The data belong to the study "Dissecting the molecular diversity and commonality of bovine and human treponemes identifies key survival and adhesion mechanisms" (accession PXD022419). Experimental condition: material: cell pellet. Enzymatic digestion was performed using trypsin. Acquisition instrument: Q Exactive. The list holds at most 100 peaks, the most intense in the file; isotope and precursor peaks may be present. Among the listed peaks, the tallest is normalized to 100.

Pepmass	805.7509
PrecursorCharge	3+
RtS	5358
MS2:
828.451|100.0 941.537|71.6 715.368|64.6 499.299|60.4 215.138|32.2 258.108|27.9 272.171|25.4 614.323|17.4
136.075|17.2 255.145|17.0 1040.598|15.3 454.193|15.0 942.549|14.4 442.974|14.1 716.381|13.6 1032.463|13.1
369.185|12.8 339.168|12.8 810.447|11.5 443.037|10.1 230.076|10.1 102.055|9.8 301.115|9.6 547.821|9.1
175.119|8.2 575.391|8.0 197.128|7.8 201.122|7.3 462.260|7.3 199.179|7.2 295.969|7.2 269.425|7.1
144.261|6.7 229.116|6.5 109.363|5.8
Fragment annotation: a1 102.055 | Imm-Y 136.075 | y1 175.119 | EV-CO internal 201.122 | a2 215.138 | EV internal 229.116 | ND internal 230.076 | y2-NH3 255.145 | QE internal 258.108 | y2 272.171 | NDA internal 301.115 | b3-H2O 339.168 | y3-NH3 369.185 | b4-H2O 454.193 | y8-H2O²⁺ 462.260 | y4 499.299 | y5 614.323 | y6 715.368 | y7-H2O 810.447 | y7 828.451 | y8 941.537 | y9 1040.598
Assignment: EINDALYEGLQEVLLTDINPR (fairly high)
Theoretical neutral mass: 2414.2329 Da; Intensity explained: 82%; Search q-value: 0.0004; Precursor neutral mass: 2414.231 Da; Stretches of unproven order: E1-E12, I18-N19